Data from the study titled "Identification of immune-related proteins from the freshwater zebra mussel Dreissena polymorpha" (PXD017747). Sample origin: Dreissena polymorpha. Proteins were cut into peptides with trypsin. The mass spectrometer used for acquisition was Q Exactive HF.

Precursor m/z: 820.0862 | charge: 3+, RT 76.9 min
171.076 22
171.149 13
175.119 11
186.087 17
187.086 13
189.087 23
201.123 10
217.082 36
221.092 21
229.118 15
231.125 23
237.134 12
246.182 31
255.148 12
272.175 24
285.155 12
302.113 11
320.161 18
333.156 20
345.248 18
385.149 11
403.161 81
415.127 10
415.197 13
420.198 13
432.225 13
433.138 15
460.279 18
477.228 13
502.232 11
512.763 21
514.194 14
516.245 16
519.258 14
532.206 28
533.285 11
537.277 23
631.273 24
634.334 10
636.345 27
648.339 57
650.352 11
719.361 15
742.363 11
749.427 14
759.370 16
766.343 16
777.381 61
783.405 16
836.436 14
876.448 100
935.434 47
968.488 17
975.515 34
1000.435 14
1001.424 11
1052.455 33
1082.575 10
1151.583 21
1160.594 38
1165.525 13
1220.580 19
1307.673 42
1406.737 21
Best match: TDWLDGKHVVFGQVVEGMDVVK
Confidence: 0.99
PTMs: none | Calculated mass: 2457.2362 Da | Precursor error: +0.2 ppm | Cleavages seen: 15 of 21 | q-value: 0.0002 | Neutral mass: 2457.237 Da | Residues the ladder does not order: T1-D2, G6-H8, G12-Q13, G17-M18, V21-K22
Peak annotations: y2 = 246.182, y3 = 345.248, y4 = 460.279, y6 = 648.339, y7 = 777.381, y8 = 876.448, y9 = 975.515, y11 = 1160.594, y12 = 1307.673, y13 = 1406.737, b2 = 217.082, b3 = 403.161, b4 = 516.245, b5 = 631.273, b8++ = 477.228, b10 = 1151.583, b13++ = 742.363, y7-H2O = 759.370, b3-H2O = 385.149, b8-H2O = 935.434, a2 = 189.087, internal GQ = 186.087, internal LD-CO = 201.123, internal LD = 229.118, internal HV = 237.134, internal GQV = 285.155, internal DW = 302.113, internal FGQ = 333.156, internal DWL = 415.197, internal VFGQ = 432.225, internal EGMD = 433.138